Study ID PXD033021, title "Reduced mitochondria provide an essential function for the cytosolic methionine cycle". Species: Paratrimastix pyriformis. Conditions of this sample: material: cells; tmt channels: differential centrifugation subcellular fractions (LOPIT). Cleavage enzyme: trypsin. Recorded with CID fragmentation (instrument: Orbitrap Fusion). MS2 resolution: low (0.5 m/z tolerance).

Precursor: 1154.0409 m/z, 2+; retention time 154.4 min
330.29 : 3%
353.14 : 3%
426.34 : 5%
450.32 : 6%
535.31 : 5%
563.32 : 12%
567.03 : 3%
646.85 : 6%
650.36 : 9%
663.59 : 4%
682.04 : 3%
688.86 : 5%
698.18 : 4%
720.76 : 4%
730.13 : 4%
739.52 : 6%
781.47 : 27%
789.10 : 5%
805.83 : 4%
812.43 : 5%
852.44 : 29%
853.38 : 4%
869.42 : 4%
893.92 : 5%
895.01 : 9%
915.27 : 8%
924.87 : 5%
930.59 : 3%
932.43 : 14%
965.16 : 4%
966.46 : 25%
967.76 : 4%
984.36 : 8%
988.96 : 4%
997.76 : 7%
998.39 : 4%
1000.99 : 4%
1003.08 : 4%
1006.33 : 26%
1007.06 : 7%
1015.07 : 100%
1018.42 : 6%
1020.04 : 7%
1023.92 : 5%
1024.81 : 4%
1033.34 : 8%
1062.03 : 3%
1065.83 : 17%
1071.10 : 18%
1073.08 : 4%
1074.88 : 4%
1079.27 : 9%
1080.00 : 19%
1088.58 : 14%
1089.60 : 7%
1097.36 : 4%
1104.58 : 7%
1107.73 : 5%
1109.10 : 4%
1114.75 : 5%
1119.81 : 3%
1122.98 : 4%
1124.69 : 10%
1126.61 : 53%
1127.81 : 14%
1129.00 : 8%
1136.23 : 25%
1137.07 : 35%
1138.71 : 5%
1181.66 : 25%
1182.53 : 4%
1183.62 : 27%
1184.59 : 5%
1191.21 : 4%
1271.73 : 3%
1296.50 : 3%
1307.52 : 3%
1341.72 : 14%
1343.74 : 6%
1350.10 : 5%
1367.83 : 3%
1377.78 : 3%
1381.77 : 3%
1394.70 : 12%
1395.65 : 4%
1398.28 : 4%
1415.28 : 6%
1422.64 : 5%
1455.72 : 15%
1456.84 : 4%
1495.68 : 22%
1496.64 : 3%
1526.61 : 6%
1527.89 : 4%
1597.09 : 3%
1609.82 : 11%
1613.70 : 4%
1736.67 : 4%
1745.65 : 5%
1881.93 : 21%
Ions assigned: 426.34: y3 | 450.32: b2 | 563.32: b3 | 650.36: b4 | 781.47: b5 | 812.43: y7 | 852.44: b6 | 853.38: b6 isotope | 966.46: b7 | 1124.69: y10 | 1126.61: b8 | 1127.81: b8 isotope | 1181.66: y11 | 1182.53: y11 isotope | 1183.62: b9 | 1184.59: b9 isotope | 1341.72: y12 | 1377.78: b11-NH3 | 1394.70: b11 | 1395.65: b11 isotope | 1455.72: y13 | 1456.84: y13 isotope | 1495.68: b12 | 1496.64: b12 isotope | 1609.82: b13 | 1881.93: b16
Rank 1: (tmt)-GYLSMANC(cam)GPNTNGSQFFL
Posterior probability: 0.99
Modifications: a TMT 6/10/11-plex tag on the N-terminus and carbamidomethylation on C8 | Calculated monoisotopic mass: 2306.0663 Da | Mass error: +0.4 ppm | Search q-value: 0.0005 | Specificity: one end was not made by the enzyme